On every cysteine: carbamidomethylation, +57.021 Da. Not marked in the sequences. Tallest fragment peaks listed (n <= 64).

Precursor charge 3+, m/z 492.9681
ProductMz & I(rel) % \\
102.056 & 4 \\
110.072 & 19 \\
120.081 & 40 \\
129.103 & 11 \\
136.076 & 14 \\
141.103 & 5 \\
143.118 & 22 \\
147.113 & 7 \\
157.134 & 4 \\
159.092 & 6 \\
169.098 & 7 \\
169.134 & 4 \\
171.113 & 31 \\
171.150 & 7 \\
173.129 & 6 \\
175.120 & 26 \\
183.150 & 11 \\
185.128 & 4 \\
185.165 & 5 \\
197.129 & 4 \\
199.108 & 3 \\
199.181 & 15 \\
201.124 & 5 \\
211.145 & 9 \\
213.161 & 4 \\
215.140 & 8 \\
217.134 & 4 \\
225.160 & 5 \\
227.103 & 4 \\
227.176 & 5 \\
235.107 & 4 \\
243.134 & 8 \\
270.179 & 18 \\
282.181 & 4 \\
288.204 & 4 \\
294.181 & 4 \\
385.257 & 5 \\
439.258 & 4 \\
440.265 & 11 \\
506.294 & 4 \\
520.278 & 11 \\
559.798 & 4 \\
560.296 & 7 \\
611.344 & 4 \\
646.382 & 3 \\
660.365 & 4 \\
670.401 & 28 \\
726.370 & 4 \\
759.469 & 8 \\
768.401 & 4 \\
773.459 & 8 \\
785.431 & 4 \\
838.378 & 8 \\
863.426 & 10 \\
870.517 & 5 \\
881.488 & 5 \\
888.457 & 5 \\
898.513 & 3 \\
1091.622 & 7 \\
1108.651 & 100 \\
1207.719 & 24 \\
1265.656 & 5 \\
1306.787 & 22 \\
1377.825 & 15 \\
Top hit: VAVVPLIDERPLR (near certain)
Elemental formula: C67H117N19O18; Calculated monoisotopic mass: 1475.8824 Da; Mass error: +0.0 ppm; Bonds covered: 10 of 12; Protein match: Tricorn protease homolog (SRIMR7_24265, A0ABY3Z4S8); Location: 882-894; Neutral mass: 1475.882 Da; Order not fixed by the main ion series: P5-L6, E9-R10
Interpreted peaks: 102.06 [Imm-E]; 143.12 [a2]; 169.13 [int(VP-CO)]; 171.11 [b2]; 175.12 [y1]; 183.15 [int(PL-CO)]; 197.13 [int(VP)]; 199.18 [int(LI-CO)]; 211.15 [int(PL)]; 227.18 [int(LI)]; 270.18 [b3]; 288.20 [y2]; 385.26 [y3]; 439.26 [int(PLID)]; 670.40 [y5]; 768.40 [y6-NH3]; 785.43 [y6]; 881.49 [y7-NH3]; 898.51 [y7]; 1091.62 [y9-NH3]; 1108.65 [y9]; 1207.72 [y10]; 1306.79 [y11]; 1377.83 [y12]

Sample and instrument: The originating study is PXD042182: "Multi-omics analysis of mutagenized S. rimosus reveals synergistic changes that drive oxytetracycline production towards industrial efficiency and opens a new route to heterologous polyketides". The sample originates from Streptomyces rimosus subsp. rimosus. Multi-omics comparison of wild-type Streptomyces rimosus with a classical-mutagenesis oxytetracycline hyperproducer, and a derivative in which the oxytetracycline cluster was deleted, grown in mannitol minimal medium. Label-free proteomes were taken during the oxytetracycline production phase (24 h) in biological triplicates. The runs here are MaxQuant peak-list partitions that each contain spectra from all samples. Sample details: material: cells. The protease used was trypsin. Acquired on Q Exactive HF. Fragment peaks have been charge-reduced to 1+ wherever their charge could be determined.